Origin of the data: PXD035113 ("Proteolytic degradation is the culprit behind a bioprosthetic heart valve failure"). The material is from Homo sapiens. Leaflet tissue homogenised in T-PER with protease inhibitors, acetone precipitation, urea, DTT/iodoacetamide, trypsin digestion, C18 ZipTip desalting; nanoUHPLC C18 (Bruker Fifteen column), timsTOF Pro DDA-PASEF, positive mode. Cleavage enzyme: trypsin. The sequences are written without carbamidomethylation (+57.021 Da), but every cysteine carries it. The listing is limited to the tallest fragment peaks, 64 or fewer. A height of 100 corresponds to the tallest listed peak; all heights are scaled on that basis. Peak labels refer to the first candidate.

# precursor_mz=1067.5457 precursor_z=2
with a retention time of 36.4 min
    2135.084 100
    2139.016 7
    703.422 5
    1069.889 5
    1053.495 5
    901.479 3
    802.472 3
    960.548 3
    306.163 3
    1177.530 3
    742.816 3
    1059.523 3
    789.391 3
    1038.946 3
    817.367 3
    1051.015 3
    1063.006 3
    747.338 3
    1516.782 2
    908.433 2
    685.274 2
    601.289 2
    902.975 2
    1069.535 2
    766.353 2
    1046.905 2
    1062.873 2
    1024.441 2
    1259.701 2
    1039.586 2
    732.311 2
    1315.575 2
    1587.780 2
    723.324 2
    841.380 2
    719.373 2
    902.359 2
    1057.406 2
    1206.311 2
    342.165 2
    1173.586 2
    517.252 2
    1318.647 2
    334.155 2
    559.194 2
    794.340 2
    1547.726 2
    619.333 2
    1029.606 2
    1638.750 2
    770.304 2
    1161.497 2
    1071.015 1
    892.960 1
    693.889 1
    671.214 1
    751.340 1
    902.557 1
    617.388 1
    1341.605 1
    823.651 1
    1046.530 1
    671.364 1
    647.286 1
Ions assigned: y6 (703.42) | y7 (802.47) | y10 (1029.61) | y12 (1259.70) | y14 (1516.78) | b2 (334.16) | b12-NH3 (1315.58) | a2 (306.16)
Putative IDs:
- WFLNGQEETAGVVSTNLIR, high, 90%
Modified residues: none | Formula: C95H148N26O30 | Monoisotopic mass: 2133.0855 Da | Mass error: -4.0 ppm | Matched intensity: 9% | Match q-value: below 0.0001 | Residues the ladder does not order: W1-F2, L3-G5, Q6-E7, E8-T9, A10-V12, S14-R19